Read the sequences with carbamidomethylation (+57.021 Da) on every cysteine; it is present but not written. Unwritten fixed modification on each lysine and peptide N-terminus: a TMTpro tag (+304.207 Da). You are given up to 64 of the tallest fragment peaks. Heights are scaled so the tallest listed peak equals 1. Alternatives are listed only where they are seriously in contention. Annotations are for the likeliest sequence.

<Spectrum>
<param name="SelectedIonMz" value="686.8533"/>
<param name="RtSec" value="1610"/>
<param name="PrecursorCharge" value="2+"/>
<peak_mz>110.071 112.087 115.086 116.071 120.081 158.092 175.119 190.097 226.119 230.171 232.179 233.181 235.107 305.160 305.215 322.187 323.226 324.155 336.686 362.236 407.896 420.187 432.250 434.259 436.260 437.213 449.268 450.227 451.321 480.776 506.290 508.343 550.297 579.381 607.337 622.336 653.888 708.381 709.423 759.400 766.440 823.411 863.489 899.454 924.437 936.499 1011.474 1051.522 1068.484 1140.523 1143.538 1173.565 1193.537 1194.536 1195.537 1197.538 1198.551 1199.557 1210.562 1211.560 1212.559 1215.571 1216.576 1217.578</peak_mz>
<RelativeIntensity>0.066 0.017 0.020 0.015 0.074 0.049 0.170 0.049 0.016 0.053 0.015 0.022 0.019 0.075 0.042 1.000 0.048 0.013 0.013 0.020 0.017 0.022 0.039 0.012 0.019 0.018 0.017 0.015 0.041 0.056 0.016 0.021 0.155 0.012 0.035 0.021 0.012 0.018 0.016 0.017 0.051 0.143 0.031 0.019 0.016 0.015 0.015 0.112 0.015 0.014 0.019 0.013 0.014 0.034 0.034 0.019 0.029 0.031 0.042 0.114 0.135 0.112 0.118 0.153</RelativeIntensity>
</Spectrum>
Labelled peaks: 175.119 y1; 322.187 y2; 437.213 y3; 550.297 y4; 924.437 y8; 1011.474 y9; 362.236 b1; 449.268 b2; 506.290 b3; 607.337 b4; 708.381 b5; 823.411 b6; 936.499 b7; 1051.522 b8; 158.092 y1-NH3; 305.160 y2-NH3; 420.187 y3-NH3; 112.087 immonium R-NH3; 120.081 immonium F; 305.215 whole tag
Potential peptides: {"GSGTTDLDFR": "almost certain"}
Molecular formula: C52[13C]7H94N14[15N]2O21
Calculated mass: 1371.6955 Da
Mass error: -2.5 ppm
Share of listed intensity explained: 55%
Bonds covered: 9 of 9
Protein match: RNA-binding protein 6 (RBM6, P78332)
Residues: 239-248
Species: Homo sapiens
Neutral mass: 1371.692 Da
Order not fixed by the main ion series: none

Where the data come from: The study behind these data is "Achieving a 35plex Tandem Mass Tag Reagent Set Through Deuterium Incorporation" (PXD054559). The sample material stems from Homo sapiens. Conditions of this sample: material: cells. Peptides were produced with trypsin as the protease. Fragmentation: HCD.